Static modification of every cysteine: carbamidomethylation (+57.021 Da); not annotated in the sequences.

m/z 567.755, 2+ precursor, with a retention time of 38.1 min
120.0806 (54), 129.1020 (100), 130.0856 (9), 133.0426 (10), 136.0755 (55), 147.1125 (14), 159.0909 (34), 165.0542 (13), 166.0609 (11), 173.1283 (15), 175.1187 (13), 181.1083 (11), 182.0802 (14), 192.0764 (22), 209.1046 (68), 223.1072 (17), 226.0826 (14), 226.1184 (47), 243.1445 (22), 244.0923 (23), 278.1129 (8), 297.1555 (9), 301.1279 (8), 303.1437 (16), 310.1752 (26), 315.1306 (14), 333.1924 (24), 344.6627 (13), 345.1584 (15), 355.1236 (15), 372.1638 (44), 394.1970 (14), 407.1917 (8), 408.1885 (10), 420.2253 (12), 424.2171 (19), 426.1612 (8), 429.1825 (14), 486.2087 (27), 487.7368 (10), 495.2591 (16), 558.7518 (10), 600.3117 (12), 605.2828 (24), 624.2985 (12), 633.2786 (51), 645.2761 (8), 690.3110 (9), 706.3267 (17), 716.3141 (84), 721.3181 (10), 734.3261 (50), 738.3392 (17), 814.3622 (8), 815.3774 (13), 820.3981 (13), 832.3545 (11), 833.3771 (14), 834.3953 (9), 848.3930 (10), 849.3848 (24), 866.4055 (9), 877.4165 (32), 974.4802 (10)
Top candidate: CPGGYYVYR, 80%; else other, 20%
Fragment assignments: 136.0755 -> imm(Y); 877.4165 -> y7; 175.1187 -> y1; 820.3981 -> y6; 420.2253 -> y3-NH3; 600.3117 -> y4; 558.7518 -> parent-H2O^2; 974.4802 -> y8; 133.0426 -> a1; 487.7368 -> y8^2

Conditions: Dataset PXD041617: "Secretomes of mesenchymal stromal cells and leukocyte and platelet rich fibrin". Taxon: Homo sapiens. The digesting enzyme was trypsin. Instrument: LTQ Orbitrap Elite; fragmentation: HCD.